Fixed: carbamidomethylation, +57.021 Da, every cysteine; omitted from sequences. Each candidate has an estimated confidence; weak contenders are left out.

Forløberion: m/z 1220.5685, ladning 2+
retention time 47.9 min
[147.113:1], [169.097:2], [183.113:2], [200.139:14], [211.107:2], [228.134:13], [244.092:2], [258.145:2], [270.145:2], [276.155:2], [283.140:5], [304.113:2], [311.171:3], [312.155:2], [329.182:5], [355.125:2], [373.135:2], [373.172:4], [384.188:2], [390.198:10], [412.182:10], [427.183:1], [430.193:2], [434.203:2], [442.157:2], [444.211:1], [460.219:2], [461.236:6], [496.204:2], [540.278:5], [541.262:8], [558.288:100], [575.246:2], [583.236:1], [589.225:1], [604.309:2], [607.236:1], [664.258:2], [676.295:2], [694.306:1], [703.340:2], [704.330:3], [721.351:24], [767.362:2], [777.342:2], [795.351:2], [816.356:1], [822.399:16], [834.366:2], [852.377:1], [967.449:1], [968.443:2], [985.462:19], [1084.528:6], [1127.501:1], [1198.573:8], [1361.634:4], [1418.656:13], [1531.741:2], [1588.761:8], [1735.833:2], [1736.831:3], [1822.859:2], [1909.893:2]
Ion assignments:
  147.11 y1
  276.16 y2
  390.20 y3
  461.24 y4
  558.29 y5
  721.35 y6
  822.40 y7
  985.46 y8
  1084.53 y9
  1198.57 y10
  1361.63 y11
  1418.66 y12
  1531.74 y13
  1588.76 y14
  1735.83 y15
  1822.86 y16
  1909.89 y17
  228.13 b2
  329.18 b3
  444.21 b4
  852.38 b8
  258.15 y2-18
  373.17 y3-17
  540.28 y5-18
  541.26 y5-17
  703.34 y6-18
  704.33 y6-17
  967.45 y8-18
  968.44 y8-17
  211.11 b2-17
  311.17 b3-18
  312.16 b3-17
  427.18 b4-17
  834.37 b8-18
  200.14 a2
  169.10 internal PA
  244.09 internal NE
  283.14 internal PAN
  304.11 internal TN(+0.98)S
  412.18 internal PANE
  434.20 internal GYNV
  1736.83 y15 M+1
Suggested sequence: NLTN(+0.98)SSSFGLGYNVYTYPANEK
Confidence: almost certain
Chemical formula: C109H158N26O38
Precursor mass error: -0.2 ppm
Bonds covered: 20 of 21
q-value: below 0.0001
Residues whose order the peaks leave open: N1-L2

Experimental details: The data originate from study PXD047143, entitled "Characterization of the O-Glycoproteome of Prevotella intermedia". The analysed material came from Prevotella intermedia ATCC 25611 = DSM 20706. Conditions of this sample: strain: ATCC 25611. The digesting enzyme was trypsin. Which instrument? Orbitrap Fusion Lumos.